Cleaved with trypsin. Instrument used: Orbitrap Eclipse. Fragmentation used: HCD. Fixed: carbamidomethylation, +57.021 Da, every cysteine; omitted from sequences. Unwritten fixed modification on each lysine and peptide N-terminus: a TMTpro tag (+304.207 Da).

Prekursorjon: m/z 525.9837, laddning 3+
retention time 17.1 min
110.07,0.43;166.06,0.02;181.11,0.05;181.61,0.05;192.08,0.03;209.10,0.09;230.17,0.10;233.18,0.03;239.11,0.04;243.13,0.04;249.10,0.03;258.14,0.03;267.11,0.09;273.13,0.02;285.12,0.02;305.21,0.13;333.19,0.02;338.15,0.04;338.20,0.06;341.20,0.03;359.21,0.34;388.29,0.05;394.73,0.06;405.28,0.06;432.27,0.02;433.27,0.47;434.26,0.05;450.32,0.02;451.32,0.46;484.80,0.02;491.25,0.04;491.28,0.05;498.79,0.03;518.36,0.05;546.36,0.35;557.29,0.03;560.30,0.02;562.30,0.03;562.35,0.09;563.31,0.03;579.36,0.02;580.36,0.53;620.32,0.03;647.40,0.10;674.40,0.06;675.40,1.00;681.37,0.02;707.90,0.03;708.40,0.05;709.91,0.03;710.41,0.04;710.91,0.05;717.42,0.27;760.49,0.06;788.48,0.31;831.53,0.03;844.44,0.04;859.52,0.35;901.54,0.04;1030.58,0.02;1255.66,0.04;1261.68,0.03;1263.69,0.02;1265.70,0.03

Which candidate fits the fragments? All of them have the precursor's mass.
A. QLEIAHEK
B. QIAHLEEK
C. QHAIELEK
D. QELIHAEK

A = QLEIAHEK. Matched b and y ions: 14 for A, 7 for B, 5 for C and 9 for D.

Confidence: near certain, 99%
Fragment ions: 110.07: H immonium; 181.11: int AH-CO; 209.10: int AH; 239.11: int HE-CO; 243.13: int LE; 249.10: int HE-H2O; 267.11: int HE; 305.21: cleaved tag; 338.15: int AHE; 359.21: y3 2+; 394.73: y4 2+; 405.28: a1; 433.27: b1; 451.32: y1; 498.79: b6 2+; 518.36: a2; 546.36: b2; 562.35: y2-H2O; 563.31: b7 2+; 580.36: y2; 647.40: a3; 675.40: b3; 717.42: y3; 760.49: a4; 788.48: b4; 831.53: a5; 859.52: b5; 901.54: y5; 1030.58: y6